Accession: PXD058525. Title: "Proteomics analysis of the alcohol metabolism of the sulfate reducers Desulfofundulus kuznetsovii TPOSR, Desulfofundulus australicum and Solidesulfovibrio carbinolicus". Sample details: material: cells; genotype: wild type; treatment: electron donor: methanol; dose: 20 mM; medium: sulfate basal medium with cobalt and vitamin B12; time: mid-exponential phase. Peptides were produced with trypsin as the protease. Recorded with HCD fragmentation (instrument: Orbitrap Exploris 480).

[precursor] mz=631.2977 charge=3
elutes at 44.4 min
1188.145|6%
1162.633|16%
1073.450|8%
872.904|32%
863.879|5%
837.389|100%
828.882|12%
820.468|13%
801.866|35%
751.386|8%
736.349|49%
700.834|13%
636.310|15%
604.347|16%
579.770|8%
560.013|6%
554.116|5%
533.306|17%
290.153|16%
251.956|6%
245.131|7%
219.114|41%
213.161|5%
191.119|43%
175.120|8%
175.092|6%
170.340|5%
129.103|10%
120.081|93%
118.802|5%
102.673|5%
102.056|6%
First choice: FAAMAEIMGENTAGLSTR plus a sodium ion in place of a proton (+21.982 Da), site not determined - 90%
From protein: L-threonine dehydrogenase (C3Y92_00550, A0A4P6HFU0)
Neutral mass: 1890.871 Da
Peak assignments:
ion	m/z
y1	175.120
y5	533.306
y6	604.347
y11^2	579.770
y12^2	636.310
y13^2	700.834
y14^2	736.349
y15^2	801.866
y16^2	837.389
y17^2	872.904
b2	219.114
b3	290.153
b10	1073.450
y16-NH3^2	828.882
a2	191.119
imm. E	102.056
imm. F	120.081